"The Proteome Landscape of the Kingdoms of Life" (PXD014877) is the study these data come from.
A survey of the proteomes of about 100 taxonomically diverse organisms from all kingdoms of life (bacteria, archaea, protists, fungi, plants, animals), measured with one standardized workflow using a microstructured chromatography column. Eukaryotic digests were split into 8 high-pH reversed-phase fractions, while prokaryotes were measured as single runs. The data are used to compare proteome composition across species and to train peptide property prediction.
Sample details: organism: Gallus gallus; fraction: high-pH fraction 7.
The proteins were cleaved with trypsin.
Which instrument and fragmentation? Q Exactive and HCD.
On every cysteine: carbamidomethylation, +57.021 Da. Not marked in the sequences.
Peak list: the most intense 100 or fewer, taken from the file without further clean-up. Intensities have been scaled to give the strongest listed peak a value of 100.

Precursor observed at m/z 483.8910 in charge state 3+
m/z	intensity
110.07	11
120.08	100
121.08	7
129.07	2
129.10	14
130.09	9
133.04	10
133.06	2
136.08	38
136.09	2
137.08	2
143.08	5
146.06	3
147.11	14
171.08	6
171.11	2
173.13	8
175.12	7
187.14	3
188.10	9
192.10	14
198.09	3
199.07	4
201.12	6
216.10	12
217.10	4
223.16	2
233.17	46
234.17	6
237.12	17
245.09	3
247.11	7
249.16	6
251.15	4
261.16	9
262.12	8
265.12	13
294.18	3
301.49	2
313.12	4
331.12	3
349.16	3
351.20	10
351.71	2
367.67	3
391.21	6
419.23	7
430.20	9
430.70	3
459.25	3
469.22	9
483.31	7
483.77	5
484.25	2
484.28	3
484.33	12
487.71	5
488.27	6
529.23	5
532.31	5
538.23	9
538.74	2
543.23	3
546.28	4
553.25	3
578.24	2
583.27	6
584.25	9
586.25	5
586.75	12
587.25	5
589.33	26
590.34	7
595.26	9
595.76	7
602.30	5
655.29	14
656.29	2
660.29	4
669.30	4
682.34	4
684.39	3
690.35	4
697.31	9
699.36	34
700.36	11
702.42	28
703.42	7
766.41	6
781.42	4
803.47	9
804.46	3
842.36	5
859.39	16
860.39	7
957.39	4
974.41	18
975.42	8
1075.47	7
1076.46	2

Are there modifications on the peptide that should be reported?
No modifications to list.

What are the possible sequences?
LFNTDCPNHGFK
P(correct): 0.99

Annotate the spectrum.
* 147.11 = y(1)
* 294.18 = y(2)
* 351.20 = y(3)
* 602.30 = y(5)
* 699.36 = y(6)
* 859.39 = y(7)
* 430.20 = y(7)^2
* 974.41 = y(8)
* 487.71 = y(8)^2
* 1075.47 = y(9)
* 538.23 = y(9)^2
* 595.26 = y(10)^2
* 261.16 = b(2)
* 129.10 = y(1)-H2O
* 130.09 = y(1)-NH3
* 682.34 = y(6)-NH3
* 842.36 = y(7)-NH3
* 957.39 = y(8)-NH3
* 529.23 = y(9)-H2O^2
* 586.25 = y(10)-H2O^2
* 586.75 = y(10)-NH3^2
* 660.29 = y(11)-NH3^2
* 233.17 = a(2)
* 188.10 = internal-NT-CO
* 198.09 = internal-NT-H2O
* 216.10 = internal-NT
* 262.12 = internal-FN
* 313.12 = internal-NTD-H2O
* 331.12 = internal-NTD
* 349.16 = internal-PNH
* 553.25 = internal-PNHGF
* 110.07 = immonium H
* 120.08 = immonium F
* 133.04 = immonium C(cam)
* 121.08 = immonium F iso1
* 234.17 = a(2) iso1
* 430.70 = y(7)^2 iso1
* 538.74 = y(9)^2 iso1
* 587.25 = y(10)-NH3^2 iso1
* 595.76 = y(10)^2 iso1
* 700.36 = y(6) iso1
* 860.39 = y(7) iso1
* 975.42 = y(8) iso1

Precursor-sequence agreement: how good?
The error is +0.3 ppm relative to the theoretical m/z of 483.8908.

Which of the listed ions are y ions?
y1, y2, y3, y5, y6, y7, y8, y9 and y10.

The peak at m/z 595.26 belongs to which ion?
The annotation at m/z 595.26 is y(10)^2, which stands for the last 10 residues (NTDCPNHGFK), charge 2+.

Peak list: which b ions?
b2.